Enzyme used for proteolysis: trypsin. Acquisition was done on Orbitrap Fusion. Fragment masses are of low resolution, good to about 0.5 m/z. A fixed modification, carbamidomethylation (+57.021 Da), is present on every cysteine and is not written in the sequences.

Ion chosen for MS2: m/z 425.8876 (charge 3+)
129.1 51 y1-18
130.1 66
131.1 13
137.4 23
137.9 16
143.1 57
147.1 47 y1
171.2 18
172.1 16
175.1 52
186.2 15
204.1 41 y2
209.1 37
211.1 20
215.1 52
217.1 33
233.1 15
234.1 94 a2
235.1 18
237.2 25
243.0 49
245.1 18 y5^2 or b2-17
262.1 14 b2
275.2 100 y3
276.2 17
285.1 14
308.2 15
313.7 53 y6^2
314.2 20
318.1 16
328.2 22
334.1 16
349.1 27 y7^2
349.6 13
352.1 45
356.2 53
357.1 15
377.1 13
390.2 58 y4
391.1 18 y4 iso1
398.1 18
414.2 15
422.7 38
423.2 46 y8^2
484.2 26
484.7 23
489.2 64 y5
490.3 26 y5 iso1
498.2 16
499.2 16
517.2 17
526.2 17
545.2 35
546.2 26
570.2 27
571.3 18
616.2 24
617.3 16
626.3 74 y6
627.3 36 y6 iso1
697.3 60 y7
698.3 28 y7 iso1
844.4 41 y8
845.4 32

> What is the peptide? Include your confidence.
NFGIFAHVDAGK - firm

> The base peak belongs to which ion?
Peak m/z 275.2 -> y3: the last 3 residues (AGK), charge 1+.

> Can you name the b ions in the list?
b2.

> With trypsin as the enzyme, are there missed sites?
There are none.